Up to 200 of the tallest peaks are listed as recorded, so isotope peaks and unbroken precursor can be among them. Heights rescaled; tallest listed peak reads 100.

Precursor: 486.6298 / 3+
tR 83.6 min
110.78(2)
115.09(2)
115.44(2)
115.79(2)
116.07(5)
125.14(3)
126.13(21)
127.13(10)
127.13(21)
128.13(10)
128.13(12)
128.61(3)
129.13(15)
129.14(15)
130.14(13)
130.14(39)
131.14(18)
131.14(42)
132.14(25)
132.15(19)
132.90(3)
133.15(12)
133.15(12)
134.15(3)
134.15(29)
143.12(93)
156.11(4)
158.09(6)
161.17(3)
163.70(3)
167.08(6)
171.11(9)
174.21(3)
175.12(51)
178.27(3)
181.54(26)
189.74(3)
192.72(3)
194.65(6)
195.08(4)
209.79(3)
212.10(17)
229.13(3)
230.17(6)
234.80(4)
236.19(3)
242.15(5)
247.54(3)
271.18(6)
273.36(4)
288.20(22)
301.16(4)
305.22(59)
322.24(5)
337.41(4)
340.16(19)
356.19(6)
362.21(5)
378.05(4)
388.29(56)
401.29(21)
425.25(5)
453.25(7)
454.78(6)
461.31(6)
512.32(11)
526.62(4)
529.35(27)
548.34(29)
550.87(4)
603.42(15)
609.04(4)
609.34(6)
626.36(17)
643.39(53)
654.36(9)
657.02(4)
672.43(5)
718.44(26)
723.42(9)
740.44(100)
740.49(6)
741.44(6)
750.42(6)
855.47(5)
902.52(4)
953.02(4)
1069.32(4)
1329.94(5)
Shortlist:
1) GLK(tmtpro)DPNQLIR 0.99
Modifications: a TMTpro tag on K3
Molecular formula: C58[13C]7H113N17[15N]2O18
Calculated monoisotopic mass: 1456.8687 Da
Backbone bonds with an ion: 8 of 9
Source protein: AP-3 complex subunit beta-2 (Ap3b2, Q9JME5)
Location: 118-127
Precursor neutral mass: 1456.868 Da
Residues the ladder does not order: G1-L2
Ion assignments:
- 126.13: reporter ion
- 127.13: reporter ion
- 127.13: reporter ion
- 128.13: reporter ion
- 128.13: reporter ion
- 129.13: reporter ion
- 129.14: reporter ion
- 130.14: reporter ion
- 130.14: reporter ion
- 131.14: reporter ion
- 131.14: reporter ion
- 132.14: reporter ion
- 132.15: reporter ion
- 133.15: reporter ion
- 133.15: reporter ion
- 134.15: reporter ion
- 134.15: reporter ion
- 143.12: a2
- 158.09: y1-17
- 171.11: b2
- 175.12: y1
- 212.10: internal-PN
- 242.15: internal-QL
- 271.18: y2-17
- 288.20: y2
- 305.22: whole tag
- 340.16: internal-PNQ
- 356.19: internal-NQL
- 362.21: y6-17^2
- 401.29: y3
- 453.25: internal-PNQL
- 512.32: y4-17
- 529.35: y4
- 548.34: internal-K(tmtpro)D
- 603.42: b3
- 626.36: y5-17
- 643.39: y5
- 718.44: b4
- 723.42: y6-17
- 740.44: y6
- 741.44: y6 13C
- 855.47: y7

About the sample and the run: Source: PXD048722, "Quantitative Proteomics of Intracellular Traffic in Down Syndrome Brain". The origin of the sample is Mus musculus. Recorded for this sample: strain: Ts65Dn x B6C3F1 offspring; material: cerebral cortex synaptic fraction; extract: Triton-insoluble synaptic fraction. Digestion of the proteins employed trypsin. Tandem mass spectra were obtained on Orbitrap Fusion.